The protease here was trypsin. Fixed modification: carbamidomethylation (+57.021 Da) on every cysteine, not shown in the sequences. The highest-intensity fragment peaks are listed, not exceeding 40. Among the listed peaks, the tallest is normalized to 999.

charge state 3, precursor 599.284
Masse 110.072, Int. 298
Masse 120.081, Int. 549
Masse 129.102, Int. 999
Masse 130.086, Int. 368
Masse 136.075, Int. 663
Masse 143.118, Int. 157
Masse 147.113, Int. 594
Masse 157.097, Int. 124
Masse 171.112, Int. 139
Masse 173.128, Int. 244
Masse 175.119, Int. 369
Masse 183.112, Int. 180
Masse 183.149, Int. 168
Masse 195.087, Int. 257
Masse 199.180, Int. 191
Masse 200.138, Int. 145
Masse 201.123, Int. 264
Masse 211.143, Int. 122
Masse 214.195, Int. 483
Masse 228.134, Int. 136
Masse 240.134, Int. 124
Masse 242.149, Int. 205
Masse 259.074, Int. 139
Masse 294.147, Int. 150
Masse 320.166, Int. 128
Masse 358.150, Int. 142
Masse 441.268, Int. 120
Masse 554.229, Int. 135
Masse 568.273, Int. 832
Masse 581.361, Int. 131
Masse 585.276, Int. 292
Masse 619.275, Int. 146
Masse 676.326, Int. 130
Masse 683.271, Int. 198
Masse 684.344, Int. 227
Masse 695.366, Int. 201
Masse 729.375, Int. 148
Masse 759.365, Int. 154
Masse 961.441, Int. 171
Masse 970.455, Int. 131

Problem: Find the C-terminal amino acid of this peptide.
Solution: K, that is, lysine.

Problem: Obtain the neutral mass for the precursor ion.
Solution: The m/z less the proton mass (1.00728), all multiplied by 3, is 1794.830 Da.

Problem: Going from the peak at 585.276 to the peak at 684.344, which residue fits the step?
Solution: They sit 99.068 apart, and that matches valine (V) (residue mass 99.068).

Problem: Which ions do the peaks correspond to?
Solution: 147.113 y1 +K, 294.147 y2 +M[+15.9949], 554.229 y4 +EM, 683.271 y5 +E, 195.087 b2 +GH, 358.150 b3 +Y, 585.276 b5 +LN, 684.344 b6 +V, 129.102 y1-18, 130.086 y1-17, 619.275 y5-64, 110.072 immonium H, 136.075 immonium Y

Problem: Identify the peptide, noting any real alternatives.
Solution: {"GHYLNVTAGTVEEMM[+15.9949]K": "probable, 90%", "GHYLNVTAGTVEEM[+15.9949]MK": "unlikely, 10%"}

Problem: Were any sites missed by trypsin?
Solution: No site was missed.

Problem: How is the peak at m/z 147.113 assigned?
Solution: Assignment for m/z 147.113: y1, i.e. the last residue (K), charge 1+.

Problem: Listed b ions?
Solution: b2, b3, b5 and b6.

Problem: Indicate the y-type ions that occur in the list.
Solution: y1, y2, y4 and y5.